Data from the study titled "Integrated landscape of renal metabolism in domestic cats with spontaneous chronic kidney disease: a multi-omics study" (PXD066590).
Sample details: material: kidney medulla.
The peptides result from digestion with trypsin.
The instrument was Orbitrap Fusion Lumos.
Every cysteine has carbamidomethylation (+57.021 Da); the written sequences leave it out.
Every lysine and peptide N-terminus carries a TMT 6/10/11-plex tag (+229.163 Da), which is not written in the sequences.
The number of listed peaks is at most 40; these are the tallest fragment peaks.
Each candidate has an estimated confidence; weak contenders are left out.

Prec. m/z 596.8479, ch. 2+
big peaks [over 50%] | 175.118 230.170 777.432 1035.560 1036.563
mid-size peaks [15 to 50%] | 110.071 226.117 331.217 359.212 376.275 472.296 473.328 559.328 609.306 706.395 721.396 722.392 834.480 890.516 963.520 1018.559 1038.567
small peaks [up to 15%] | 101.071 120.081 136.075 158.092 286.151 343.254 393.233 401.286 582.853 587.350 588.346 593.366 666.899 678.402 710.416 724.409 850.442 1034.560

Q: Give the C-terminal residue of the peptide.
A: R, arginine.

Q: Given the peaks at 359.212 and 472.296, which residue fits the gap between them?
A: gap=113.084; residue=leucine or isoleucine (L/I); residue mass=113.084

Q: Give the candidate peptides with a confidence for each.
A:
1. EISFAIQR	0.99

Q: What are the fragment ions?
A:
175.118 → y(1)
721.396 → y(6)
834.480 → y(7)
359.212 → b(1)
472.296 → b(2)
559.328 → b(3)
706.395 → b(4)
777.432 → b(5)
890.516 → b(6)
158.092 → y(1)-NH3
286.151 → y(2)-NH3
331.217 → a(1)
678.402 → a(4)
101.071 → imm(Q)
120.081 → imm(F)
230.170 → intact tag

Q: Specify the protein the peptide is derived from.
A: Methylmalonyl-CoA mutase, mitochondrial (MMUT, A0ABI7YG47), residues 596 to 603.